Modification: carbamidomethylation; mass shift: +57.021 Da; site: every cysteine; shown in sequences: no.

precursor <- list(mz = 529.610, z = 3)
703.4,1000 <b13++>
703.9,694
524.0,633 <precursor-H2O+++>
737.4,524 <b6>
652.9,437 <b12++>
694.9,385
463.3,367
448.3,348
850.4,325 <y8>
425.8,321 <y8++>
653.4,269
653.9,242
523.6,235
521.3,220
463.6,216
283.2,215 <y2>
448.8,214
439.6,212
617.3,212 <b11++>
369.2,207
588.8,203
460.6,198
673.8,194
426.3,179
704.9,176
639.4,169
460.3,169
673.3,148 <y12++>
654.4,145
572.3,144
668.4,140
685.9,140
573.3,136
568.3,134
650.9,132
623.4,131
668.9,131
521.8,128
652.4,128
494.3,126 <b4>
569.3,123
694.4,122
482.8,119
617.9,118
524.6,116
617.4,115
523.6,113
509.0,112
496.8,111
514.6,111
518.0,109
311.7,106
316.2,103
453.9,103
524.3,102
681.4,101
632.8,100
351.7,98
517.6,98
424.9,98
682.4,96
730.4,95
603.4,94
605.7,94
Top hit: KLHDKDPEKAAATY, probability 0.99
Modifications: none | Molecular formula: C70H111N19O23 | Monoisotopic mass: 1585.8100 Da | Bond coverage: 6 of 13 | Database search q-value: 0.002 | Source protein: Dehydrogenase/reductase SDR family member 11 (DHRS11, Q6UWP2) | Species: Homo sapiens | Observed mass: 1585.808 Da

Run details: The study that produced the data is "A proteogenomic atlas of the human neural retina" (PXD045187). Organism of origin: Homo sapiens. Experimental condition: material: neural retina; clinical group: healthy (no visual impairment). Protein digestion was performed with chymotrypsin. Data acquired on timsTOF Pro 2. The fragment scans are low resolution (about ±0.5 m/z).